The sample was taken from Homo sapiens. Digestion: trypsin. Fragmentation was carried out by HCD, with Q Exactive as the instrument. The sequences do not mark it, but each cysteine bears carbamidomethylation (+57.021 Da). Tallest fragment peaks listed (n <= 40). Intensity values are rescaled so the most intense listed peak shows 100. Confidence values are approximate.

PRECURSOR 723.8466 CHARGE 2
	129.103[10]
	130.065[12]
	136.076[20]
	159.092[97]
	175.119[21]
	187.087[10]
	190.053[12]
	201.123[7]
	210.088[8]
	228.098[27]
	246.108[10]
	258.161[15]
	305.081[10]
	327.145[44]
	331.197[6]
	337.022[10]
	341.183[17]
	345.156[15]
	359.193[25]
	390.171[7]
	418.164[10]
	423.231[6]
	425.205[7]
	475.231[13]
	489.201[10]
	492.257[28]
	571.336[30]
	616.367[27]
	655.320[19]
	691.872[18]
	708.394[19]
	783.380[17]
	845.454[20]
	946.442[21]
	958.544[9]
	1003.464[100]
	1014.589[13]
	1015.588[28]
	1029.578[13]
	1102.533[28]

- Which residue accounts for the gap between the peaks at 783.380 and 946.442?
  Observed 163.062, residue mass 163.063, matched to tyrosine (Y).

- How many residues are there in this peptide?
  It has 12 residues.

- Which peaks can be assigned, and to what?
  y8 1003.46, Imm-W 159.09, b3-H2O 327.15, y4 492.26, y9 1102.53, y7 946.44, y1 175.12, Imm-Y 136.08, y5 655.32, y6 783.38, b3 345.16, y4-NH3 475.23

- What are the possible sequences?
  GTWVGYQYPGYR (confident)

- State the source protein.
  Beta-crystallin B2 (CRYBB2, P43320), residues 149 to 160 (shared; other genes: 1).